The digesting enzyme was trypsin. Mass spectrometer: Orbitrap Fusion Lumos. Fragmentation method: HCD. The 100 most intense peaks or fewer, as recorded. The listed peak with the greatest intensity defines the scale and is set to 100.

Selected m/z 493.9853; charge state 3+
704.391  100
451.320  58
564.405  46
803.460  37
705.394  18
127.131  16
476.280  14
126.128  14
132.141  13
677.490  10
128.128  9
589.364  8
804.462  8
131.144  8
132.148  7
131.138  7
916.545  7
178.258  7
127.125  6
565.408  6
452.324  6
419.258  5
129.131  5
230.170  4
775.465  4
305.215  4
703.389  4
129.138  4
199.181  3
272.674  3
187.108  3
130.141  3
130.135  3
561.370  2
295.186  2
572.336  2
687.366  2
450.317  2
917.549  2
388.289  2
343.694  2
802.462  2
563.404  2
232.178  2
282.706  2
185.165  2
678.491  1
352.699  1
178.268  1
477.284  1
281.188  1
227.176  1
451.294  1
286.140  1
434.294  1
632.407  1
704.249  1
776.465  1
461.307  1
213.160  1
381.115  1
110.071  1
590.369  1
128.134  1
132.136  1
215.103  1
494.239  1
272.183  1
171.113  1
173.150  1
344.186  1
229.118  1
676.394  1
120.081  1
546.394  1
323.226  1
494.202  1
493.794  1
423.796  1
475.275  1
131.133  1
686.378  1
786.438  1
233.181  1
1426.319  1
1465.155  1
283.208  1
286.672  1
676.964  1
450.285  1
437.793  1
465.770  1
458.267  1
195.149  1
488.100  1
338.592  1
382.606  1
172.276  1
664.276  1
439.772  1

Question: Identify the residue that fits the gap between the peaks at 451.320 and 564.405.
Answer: That is a gap of 113.085, so it matches leucine or isoleucine (L/I) (residue mass 113.084).

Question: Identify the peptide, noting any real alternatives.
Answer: [TMTpro]-NGLDVLLK[TMTpro]
Assignment confidence: 0.99

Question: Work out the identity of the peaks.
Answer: y1 at 451.320, y2 at 564.405, y2++ at 282.706, y3 at 677.490, b1 at 419.258, b2 at 476.280, b3 at 589.364, b4 at 704.391, b5 at 803.460, b6 at 916.545, y1-NH3 at 434.294, y2-H2O at 546.394, b2-H2O at 458.267, b3-NH3 at 572.336, b4-H2O at 686.378, b4-NH3 at 687.366, b5-NH3 at 786.438, a3 at 561.370, a4 at 676.394, a5 at 775.465, int. GL at 171.113, int. VL-CO at 185.165, int. DV-CO at 187.108, int. LL-CO at 199.181, int. VL at 213.160, int. DV at 215.103, int. LL at 227.176, int. LD at 229.118, int. GLD at 286.140, whole tag at 305.215, tag reporter at 126.128, tag reporter at 127.125, tag reporter at 127.131, tag reporter at 128.128, tag reporter at 128.134, tag reporter at 129.131, tag reporter at 129.138, tag reporter at 130.135, tag reporter at 130.141, tag reporter at 131.133, tag reporter at 131.138, tag reporter at 131.144, tag reporter at 132.136, tag reporter at 132.141, tag reporter at 132.148, y2++ isotope at 283.208, y1 isotope at 452.324, b2 isotope at 477.284, y2 isotope at 565.408, b3 isotope at 590.369, y3 isotope at 678.491, b4 isotope at 705.394, a5 isotope at 776.465, b5 isotope at 804.462, b6 isotope at 917.549

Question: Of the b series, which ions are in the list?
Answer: b1, b2, b3, b4, b5 and b6.

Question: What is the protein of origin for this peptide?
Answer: Mitochondrial 2-oxoglutarate/malate carrier protein (Slc25a11, Q9CR62), residues 261 to 268.

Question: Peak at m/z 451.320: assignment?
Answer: The identity of the m/z 451.320 peak is y1: the last residue (K), charge 1+.

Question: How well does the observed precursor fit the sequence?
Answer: Expected m/z 493.9845; deviation +1.6 ppm.